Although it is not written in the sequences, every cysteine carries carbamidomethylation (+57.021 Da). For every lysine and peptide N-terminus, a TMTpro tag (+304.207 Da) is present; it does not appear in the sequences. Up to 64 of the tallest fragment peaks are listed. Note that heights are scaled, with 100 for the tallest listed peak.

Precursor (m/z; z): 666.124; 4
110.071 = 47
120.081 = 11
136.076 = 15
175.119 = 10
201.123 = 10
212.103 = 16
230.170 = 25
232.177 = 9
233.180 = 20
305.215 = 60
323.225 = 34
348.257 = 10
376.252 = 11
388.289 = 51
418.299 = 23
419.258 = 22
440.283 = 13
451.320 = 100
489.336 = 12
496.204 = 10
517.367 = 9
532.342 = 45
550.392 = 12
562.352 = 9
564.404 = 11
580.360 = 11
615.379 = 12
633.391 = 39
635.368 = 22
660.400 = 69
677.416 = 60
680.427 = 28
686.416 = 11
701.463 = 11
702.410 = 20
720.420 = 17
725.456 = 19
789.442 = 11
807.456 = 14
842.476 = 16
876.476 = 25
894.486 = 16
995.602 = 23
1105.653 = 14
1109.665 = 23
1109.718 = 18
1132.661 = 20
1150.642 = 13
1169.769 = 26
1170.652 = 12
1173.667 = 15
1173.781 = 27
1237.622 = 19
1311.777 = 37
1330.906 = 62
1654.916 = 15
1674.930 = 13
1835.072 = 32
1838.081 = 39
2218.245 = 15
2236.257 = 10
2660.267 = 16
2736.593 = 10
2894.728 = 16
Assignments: 451.320 [y1], 580.360 [y2], 677.416 [y3], 1109.718 [y4], 1311.777 [y6], 1654.916 [y9], 419.258 [b1], 532.342 [b2], 633.391 [b3], 720.420 [b4], 807.456 [b5], 894.486 [b6], 1237.622 [b9], 562.352 [y2-H2O], 615.379 [b3-H2O], 702.410 [b4-H2O], 789.442 [b5-H2O], 876.476 [b6-H2O], 635.368 [internal-SDK], 305.215 [whole tag]
Candidate: NLTSSSLN(+0.98)DISDKPEK 0.95
Elemental formula: C96[13C]21H196N22[15N]6O40 | Calculated monoisotopic mass: 2660.4690 Da | Intensity explained: 39% | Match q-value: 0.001 | Protein match: Electrogenic sodium bicarbonate cotransporter 1 (Slc4a4, Q9JI66) | Protein positions: 252-267 | Species: Rattus norvegicus | Order not fixed by the main ion series: N8-D9, S11-D12

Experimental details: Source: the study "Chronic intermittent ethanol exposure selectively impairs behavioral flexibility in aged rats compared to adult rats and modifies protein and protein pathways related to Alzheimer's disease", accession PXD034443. Sample origin: Rattus norvegicus. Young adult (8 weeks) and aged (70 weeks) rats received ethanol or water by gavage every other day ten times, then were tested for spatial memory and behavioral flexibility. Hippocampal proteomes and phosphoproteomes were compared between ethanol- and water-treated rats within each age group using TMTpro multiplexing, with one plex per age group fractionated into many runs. Sample conditions: material: hippocampus; time: aged (70 weeks old at start); tmt mix: ethanol gavage and water gavage rats; fraction: 24. Digestion enzyme: trypsin. Instrument of acquisition: Q Exactive HF.